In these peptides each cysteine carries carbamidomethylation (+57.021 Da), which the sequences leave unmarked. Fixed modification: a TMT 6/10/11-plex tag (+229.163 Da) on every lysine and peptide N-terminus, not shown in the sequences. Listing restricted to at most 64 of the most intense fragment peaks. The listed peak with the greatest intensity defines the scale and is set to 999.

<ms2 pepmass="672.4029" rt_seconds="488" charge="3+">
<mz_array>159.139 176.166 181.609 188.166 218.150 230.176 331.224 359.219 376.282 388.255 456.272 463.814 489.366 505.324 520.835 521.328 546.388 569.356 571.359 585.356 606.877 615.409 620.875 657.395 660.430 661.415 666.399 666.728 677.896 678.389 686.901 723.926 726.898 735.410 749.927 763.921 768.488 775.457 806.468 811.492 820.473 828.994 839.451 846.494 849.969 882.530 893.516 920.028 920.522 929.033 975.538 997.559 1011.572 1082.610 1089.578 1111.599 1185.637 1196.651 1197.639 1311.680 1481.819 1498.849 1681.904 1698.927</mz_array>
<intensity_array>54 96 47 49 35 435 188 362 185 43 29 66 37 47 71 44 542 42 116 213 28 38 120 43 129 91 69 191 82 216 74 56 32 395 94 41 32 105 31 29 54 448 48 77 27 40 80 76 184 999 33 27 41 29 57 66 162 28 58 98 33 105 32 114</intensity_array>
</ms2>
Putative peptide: EPIKNEANN[+0.9840]GLK (confidence 0.85); else EPIKNEAN[+0.9840]NGLK (confidence 0.15)
The doubt is over which residue is modified.
Elemental formula: C80[13C]12H154N19[15N]3O27
Matched intensity: 49%
Cleavages seen: 11 of 11
Source protein: Peptidyl-prolyl cis-trans isomerase B (ppiB, P23869)
Location: 66-77
Neutral mass: 2014.187 Da
Assigned peaks (best match):
a1	331.224
b1	359.219
y1	376.282
b2	456.272
b4++	463.814
y2	489.366
b5++	520.835
y3	546.388
b3	569.356
b6++	585.356
b7++	620.875
y4	661.415
precursor-H2O+++	666.399
precursor-NH3+++	666.728
b8++	677.896
y9++	723.926
b9-NH3++	726.898
b9++	735.410
b10++	763.921
y5	775.457
internal PIKNE	811.492
y11-NH3++	820.473
y11++	828.994
y6	846.494
internal PIKNEA	882.530
y7	975.538
y8	1089.578

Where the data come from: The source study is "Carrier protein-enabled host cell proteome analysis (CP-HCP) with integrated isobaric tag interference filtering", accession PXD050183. The sample comes from Escherichia coli. The sample: strain: DH5-alpha; material: cell lysate digest; medium: LB broth. Enzyme used for proteolysis: trypsin. The instrument was Orbitrap Fusion, and the fragmentation method was HCD.